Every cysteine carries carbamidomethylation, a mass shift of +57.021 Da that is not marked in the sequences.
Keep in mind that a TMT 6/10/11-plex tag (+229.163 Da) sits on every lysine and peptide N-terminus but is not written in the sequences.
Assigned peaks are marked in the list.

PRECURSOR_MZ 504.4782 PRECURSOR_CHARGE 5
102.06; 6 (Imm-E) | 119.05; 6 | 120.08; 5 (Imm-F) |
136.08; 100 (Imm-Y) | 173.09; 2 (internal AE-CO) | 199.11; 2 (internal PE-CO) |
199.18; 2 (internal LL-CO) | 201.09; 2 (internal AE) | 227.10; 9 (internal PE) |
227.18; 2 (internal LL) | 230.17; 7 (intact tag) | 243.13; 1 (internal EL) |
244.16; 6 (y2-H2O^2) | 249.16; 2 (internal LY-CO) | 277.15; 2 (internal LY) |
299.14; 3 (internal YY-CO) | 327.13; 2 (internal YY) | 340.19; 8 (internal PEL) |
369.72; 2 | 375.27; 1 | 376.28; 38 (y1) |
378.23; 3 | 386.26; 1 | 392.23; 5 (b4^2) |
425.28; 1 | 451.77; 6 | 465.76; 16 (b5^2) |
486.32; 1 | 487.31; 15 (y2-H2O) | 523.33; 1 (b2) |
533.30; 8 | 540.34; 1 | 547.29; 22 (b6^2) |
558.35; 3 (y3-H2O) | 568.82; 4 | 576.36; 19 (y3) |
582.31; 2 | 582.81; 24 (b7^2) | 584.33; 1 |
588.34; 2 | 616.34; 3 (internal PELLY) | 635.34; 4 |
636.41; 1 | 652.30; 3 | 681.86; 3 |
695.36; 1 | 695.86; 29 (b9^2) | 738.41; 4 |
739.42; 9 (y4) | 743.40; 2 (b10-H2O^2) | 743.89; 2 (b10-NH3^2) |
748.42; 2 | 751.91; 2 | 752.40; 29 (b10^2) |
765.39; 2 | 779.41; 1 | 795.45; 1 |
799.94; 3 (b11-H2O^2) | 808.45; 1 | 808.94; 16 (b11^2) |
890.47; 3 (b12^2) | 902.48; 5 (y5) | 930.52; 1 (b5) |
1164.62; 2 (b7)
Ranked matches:
- RHPYFYAPELLYYAEK - 99%
Chemical formula: C117[13C]8H178N24[15N]2O29
Precursor error: +3.3 ppm
Intensity explained: 86%
Source protein: Albumin (Alb, P02770)
Taxon: Rattus norvegicus
Neutral mass: 2517.355 Da
Stretches of unproven order: R1-H2, P3-Y4, P8-E9, A14-E15
Likely co-fragmented peptide: YQNLLNEFSR [z=3] - b3 635.34, y5 652.30, b4 748.42, y6 765.39

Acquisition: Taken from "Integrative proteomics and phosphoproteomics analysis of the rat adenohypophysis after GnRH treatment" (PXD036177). The biological material was derived from Rattus norvegicus. Experimental condition: material: adenohypophysis; multiplexed conditions: negative control and GnRH (gonadorelin) treated. Cleaved with trypsin. Spectra were recorded on Q Exactive HF using HCD fragmentation.